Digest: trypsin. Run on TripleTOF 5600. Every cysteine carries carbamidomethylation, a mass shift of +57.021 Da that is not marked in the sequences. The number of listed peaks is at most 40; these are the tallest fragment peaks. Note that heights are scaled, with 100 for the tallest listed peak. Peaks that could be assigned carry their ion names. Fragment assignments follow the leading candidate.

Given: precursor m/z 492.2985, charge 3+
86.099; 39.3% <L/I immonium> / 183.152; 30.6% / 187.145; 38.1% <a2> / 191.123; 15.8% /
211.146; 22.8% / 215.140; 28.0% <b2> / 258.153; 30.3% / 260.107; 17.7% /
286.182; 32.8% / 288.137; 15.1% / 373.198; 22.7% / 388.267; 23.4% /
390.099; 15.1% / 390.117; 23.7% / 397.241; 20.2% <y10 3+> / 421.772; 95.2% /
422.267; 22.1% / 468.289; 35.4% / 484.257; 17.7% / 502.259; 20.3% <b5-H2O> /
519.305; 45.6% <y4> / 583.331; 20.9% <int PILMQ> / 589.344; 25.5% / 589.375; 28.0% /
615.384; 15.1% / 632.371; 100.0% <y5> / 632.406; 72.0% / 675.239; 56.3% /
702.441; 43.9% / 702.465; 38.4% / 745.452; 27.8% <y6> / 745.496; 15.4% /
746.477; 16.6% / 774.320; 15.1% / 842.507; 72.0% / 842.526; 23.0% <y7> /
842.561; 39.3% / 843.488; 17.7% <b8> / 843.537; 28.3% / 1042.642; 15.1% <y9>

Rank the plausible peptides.
TLAFSIPILMQLK [0.99]